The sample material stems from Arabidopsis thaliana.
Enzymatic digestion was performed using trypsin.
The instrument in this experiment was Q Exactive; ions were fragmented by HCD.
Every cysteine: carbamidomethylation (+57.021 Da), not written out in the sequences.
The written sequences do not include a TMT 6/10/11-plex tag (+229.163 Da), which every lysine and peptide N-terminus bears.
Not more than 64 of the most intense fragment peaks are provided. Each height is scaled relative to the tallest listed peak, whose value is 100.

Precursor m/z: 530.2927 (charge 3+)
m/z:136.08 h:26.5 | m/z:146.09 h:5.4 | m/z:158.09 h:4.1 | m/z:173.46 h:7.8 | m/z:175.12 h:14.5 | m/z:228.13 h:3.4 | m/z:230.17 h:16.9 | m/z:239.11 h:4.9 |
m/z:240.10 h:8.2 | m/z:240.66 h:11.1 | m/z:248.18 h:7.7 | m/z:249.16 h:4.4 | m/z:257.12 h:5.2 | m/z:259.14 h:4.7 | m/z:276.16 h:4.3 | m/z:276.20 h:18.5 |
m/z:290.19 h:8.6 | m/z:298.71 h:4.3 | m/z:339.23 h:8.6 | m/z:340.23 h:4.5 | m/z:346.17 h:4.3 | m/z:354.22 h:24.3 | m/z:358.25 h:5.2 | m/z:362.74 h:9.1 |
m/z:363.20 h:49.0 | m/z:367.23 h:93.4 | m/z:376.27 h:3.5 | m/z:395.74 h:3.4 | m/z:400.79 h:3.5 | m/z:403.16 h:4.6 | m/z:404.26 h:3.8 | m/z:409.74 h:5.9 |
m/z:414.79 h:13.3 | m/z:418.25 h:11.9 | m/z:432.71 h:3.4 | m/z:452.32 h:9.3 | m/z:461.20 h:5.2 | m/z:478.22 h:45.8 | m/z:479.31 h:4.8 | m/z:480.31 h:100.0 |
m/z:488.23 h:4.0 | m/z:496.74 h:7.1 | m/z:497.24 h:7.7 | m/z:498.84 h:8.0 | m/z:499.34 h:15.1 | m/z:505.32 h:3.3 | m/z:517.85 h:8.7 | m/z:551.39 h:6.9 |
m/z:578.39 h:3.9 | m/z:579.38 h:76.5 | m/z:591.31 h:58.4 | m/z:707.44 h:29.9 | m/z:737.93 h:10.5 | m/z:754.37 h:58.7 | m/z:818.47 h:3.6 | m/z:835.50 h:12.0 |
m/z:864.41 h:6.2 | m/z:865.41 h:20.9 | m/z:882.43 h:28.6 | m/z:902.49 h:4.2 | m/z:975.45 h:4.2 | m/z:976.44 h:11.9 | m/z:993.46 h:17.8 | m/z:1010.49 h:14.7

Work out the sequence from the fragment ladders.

The 3+ precursor ion, m/z 530.2927, has neutral mass 1587.856 Da.

From the C-terminus, the y series, with water plus one proton (19.018) as its origin:
y1 175.12: +156.10 = R
y2 276.16: +101.04 = T
y3 363.20: +87.04 = S
y4 478.22: +115.02 = D
y5 591.31: +113.09 = L/I
y6 754.37: +163.06 = Y
y7 882.43: +128.06 = Q
y8 1010.49: +128.06 = Q
MH+ - last y ion: 578.37 = unidentified residues

With a proton (1.007) as the starting point, the b ladder from the N-terminus reads:
b1 367.23: +366.22 = H with the terminal +229.16
b2 480.31: +113.08 = L/I
b3 579.38: +99.07 = V
b4 707.44: +128.06 = Q
b5 835.50: +128.06 = Q

The matching sequence is HLVQQYLDSTR, which has a calculated mass of 1587.857 Da. The mass differences alone cannot distinguish L from I.

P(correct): 99%
Explained peaks: b2 (480.31), b1 (367.23), b3 (579.38), y6 (754.37), y5 (591.31), y3 (363.20), y4 (478.22), b4 (707.44), y7 (882.43), Imm-Y (136.08), b4++ (354.22), y7-NH3 (865.41), y8-NH3 (993.46), tag ion (230.17), y8 (1010.49), y1 (175.12), b5 (835.50), b5++ (418.25), b2++ (240.66), a2 (452.32), b3++ (290.19), a1 (339.23), y8-H2O++ isotope (497.24), y8-H2O++ (496.74), a3 (551.39), y7-H2O (864.41), b5-NH3++ (409.74), internal-QQ (257.12), y4-NH3 (461.20), y2-NH3 (259.14), y3-NH3 (346.17), y2 (276.16), y1-NH3 (158.09), b5-NH3 (818.47), internal-VQ (228.13), y7-H2O++ (432.71)